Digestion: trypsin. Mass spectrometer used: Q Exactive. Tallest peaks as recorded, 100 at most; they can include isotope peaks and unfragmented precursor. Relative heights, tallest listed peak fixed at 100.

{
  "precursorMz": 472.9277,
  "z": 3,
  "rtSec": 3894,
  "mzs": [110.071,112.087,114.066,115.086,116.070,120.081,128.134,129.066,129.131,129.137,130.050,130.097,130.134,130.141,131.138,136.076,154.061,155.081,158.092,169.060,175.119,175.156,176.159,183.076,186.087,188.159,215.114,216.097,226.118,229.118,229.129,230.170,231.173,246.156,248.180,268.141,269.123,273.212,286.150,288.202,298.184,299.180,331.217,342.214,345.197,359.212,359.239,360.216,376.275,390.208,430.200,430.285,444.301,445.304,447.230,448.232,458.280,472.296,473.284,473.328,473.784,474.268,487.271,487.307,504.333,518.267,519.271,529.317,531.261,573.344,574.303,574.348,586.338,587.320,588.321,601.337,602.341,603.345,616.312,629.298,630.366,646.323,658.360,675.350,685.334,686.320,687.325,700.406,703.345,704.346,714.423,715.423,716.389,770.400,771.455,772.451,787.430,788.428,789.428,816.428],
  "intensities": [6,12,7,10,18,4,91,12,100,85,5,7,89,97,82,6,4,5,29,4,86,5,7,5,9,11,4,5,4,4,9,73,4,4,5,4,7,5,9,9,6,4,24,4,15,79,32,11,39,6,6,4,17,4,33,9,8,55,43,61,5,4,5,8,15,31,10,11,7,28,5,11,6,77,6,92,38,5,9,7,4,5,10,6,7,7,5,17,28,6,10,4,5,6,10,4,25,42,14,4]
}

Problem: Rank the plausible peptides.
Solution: [+229.1629]-ELEIGQAGSQR
Estimated probability: 99%
Not ruled out: none

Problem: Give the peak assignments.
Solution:
immonium R-NH3: 112.087
reporter: 128.134
int(AG): 129.066
reporter: 129.131
reporter: 129.137
reporter: 130.134
reporter: 130.141
reporter: 131.138
y1-NH3: 158.092
y1: 175.119
int(GQ): 186.087
y4-H2O++: 215.114
int(SQ): 216.097
cleaved tag: 230.170
cleaved tag M+1: 231.173
y2-NH3: 286.150
a1: 331.217
b1: 359.212
b1 M+1: 360.216
y3: 390.208
y4-NH3: 430.200
a2: 444.301
a2 M+1: 445.304
y4: 447.230
y4 M+1: 448.232
y5: 518.267
y5 M+1: 519.271
a3: 573.344
a3 M+1: 574.348
b3: 601.337
b3 M+1: 602.341
b3 M+2: 603.345
y6-NH3: 629.298
y6: 646.323
y7-H2O: 685.334
y7-NH3: 686.320
y7-NH3 M+1: 687.325
y7: 703.345
y7 M+1: 704.346
b4: 714.423
b4 M+1: 715.423
y8: 816.428

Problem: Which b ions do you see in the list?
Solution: b1, b3 and b4.